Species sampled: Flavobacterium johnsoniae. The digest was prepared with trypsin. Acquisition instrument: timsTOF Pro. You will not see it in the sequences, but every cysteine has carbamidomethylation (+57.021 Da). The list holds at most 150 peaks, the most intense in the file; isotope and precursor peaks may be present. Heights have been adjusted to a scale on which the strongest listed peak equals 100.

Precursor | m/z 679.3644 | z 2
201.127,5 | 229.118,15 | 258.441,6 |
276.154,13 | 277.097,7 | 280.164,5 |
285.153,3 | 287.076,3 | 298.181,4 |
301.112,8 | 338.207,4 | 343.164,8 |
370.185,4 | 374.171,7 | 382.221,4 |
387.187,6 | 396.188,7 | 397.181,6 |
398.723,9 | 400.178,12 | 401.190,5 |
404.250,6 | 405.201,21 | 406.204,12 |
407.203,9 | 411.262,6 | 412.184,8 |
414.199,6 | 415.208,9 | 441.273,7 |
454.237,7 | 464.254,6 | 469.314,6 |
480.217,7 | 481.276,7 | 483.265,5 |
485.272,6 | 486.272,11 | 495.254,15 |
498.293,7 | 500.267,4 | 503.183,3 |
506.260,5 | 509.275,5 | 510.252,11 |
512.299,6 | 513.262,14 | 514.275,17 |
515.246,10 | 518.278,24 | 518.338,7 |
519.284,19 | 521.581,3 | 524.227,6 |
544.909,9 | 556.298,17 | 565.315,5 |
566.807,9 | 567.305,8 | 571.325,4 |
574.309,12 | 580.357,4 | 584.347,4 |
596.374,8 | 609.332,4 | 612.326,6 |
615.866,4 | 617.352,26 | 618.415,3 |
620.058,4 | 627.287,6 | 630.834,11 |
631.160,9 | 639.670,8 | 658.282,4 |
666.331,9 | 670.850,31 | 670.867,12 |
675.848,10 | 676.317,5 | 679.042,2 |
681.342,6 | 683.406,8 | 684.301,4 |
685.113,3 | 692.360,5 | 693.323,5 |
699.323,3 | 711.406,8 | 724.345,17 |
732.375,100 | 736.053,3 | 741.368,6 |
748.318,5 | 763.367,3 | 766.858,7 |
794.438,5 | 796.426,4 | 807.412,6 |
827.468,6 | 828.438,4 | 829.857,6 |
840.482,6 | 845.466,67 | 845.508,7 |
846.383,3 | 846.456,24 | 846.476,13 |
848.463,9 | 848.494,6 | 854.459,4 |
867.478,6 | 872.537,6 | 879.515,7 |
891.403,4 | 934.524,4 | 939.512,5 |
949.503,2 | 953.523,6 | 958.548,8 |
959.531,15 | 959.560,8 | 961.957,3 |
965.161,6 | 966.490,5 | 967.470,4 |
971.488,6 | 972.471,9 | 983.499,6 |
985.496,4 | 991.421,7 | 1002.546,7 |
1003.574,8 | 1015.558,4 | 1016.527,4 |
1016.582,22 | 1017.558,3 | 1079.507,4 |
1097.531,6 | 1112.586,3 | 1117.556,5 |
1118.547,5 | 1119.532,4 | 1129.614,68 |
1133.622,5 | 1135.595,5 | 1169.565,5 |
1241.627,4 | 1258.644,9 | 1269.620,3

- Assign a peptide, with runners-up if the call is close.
  VENGLLDVLEEK (99%)

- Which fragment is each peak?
  732.38 [y6]; 1129.61 [y10]; 845.47 [y7]; 670.85 [parent-NH3++]; 617.35 [y5]; 518.28 [y4]; 405.20 [y3]; 556.30 [y10-H2O++]; 724.35 [b7-NH3]; 229.12 [b2]; 495.25 [b5-H2O]; 513.26 [b5]; 276.15 [y2]; 400.18 [b4]; 1258.64 [y11]; 343.16 [b3]; 958.55 [y8]; 301.11 [int(ENG)]; 441.27 [int(LLDV)]; 953.52 [b9]; 387.19 [y3-H2O]; 414.20 [int(ENGL)]; 485.27 [a5]; 741.37 [b7]; 201.13 [a2]; 565.32 [y10++]; 609.33 [b6-NH3]; 828.44 [y7-NH3]; 1015.56 [y9]; 1241.63 [y11-NH3]; 500.27 [y4-H2O]; 285.15 [int(NGL)]; 1112.59 [y10-NH3]